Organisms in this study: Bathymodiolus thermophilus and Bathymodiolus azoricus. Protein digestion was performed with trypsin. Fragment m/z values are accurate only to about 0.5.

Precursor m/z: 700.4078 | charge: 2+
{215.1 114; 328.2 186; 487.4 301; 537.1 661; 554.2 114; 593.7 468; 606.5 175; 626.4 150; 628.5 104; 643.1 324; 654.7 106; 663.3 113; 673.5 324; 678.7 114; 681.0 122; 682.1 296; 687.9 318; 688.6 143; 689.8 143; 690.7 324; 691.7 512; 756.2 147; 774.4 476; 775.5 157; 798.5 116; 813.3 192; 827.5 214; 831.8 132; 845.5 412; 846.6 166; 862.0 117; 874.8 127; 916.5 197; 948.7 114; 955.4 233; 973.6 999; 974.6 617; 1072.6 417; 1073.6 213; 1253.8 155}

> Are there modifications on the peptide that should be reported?
None.

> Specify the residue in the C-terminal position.
Lysine (K)

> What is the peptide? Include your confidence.
DVIVGAATWALRK [firm, 99%]

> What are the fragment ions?
673.5: y5, 774.4: y6, 845.5: y7, 916.5: y8, 973.6: y9, 1072.6: y10, 537.1: y10 2+, 593.7: y11 2+, 643.1: y12 2+, 215.1: b2, 328.2: b3, 626.4: b7, 1253.8: b12, 827.5: y7-H2O, 487.4: y4 or y9 2+, 691.7: precursor-H2O 2+, 775.5: y6 isotope, 846.6: y7 isotope, 974.6: y9 isotope, 1073.6: y10 isotope